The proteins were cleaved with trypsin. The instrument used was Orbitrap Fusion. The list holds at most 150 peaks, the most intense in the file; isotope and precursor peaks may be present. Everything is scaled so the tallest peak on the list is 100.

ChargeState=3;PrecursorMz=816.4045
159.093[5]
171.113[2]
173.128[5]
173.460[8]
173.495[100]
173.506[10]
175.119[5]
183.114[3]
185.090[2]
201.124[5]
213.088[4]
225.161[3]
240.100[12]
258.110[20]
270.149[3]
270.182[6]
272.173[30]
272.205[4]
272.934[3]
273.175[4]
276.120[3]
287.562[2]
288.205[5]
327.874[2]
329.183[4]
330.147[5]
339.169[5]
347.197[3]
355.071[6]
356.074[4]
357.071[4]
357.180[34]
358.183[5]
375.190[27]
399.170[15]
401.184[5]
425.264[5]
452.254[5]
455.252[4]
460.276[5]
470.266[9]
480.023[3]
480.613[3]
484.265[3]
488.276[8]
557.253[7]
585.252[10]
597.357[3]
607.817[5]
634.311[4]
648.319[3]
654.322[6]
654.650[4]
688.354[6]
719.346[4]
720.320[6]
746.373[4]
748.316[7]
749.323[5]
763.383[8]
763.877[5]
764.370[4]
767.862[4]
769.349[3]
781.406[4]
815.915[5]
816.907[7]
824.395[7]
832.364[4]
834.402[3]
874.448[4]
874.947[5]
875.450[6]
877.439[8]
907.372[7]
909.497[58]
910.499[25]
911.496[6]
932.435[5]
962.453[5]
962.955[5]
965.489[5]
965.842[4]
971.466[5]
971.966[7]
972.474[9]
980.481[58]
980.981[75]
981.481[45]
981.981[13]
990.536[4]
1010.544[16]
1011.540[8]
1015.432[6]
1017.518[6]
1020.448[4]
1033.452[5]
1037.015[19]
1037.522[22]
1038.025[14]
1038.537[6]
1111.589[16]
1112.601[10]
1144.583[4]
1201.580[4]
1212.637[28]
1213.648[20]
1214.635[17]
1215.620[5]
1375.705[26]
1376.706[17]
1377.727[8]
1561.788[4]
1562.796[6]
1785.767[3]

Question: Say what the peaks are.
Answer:
- 159.09: immonium W
- 173.13: internal TV-CO
- 175.12: y1
- 183.11: internal TV-H2O
- 201.12: internal TV
- 213.09: internal PD
- 258.11: b3-H2O
- 276.12: b3
- 288.21: y2
- 347.20: a4
- 357.18: b4-H2O
- 358.18: b4-H2O isotope
- 375.19: b4
- 399.17: internal PDW
- 425.26: y3
- 455.25: y8^2
- 460.28: a5
- 470.27: b5-H2O
- 488.28: b5
- 585.25: internal PDWW
- 597.36: y5
- 688.35: y12^2
- 748.32: internal PDWWY
- 749.32: internal PDWWY isotope
- 781.41: y13^2
- 874.45: y14^2
- 874.95: y14^2 isotope
- 875.45: y14^2 2nd isotope
- 909.50: y8
- 910.50: y8 isotope
- 911.50: y8 2nd isotope
- 971.47: y16-H2O^2
- 971.97: y16-NH3^2
- 972.47: y16-NH3^2 isotope
- 980.48: y16^2
- 980.98: y16^2 isotope
- 981.48: y16^2 2nd isotope
- 981.98: y16^2 3rd isotope
- 1010.54: y9
- 1011.54: y9 isotope
- 1037.02: y17^2
- 1037.52: y17^2 isotope
- 1038.03: y17^2 2nd isotope
- 1111.59: y10
- 1112.60: y10 isotope
- 1212.64: y11
- 1213.65: y11 isotope
- 1375.71: y12
- 1376.71: y12 isotope
- 1561.79: y13
- 1562.80: y13 isotope

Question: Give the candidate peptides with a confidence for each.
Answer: SSTVIPDWWYTTTPSQTAHIR - very strong

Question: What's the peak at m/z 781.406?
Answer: Ion: y13^2. m/z: 781.406. Corresponds to the last 13 residues (WYTTTPSQTAHIR), charge 2+.

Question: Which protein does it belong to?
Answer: Scavenger receptor cysteine-rich domain-containing protein DMBT1 (DMBT1, Q4A3R3), residues 337 to 357; it is shared, with other genes numbering 10.